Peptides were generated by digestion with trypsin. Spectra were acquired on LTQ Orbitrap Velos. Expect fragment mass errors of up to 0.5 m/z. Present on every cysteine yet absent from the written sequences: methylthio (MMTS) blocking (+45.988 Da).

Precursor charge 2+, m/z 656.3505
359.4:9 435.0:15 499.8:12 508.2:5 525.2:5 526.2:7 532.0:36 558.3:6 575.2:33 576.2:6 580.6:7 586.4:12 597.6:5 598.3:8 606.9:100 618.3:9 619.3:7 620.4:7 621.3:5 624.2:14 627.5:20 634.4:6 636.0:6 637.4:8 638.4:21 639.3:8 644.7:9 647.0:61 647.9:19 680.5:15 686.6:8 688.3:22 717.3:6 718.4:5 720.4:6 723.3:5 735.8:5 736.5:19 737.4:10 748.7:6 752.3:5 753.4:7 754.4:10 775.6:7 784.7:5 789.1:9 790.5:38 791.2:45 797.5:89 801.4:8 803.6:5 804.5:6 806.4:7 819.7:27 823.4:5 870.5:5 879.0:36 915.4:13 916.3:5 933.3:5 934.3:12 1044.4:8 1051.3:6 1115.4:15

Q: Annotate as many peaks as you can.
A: 575.2 [y5]; 688.3 [y6]; 801.4 [y7]; 915.4 [y8]; 1044.4 [y9]; 1115.4 [y10]; 606.9 [y11++]; 624.2 [b6]; 720.4 [b7-NH3]; 647.0 [precursor-H2O++]; 576.2 [y5 M+1]; 916.3 [y8 M+1]

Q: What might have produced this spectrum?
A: VPAENLLGQENK [99%]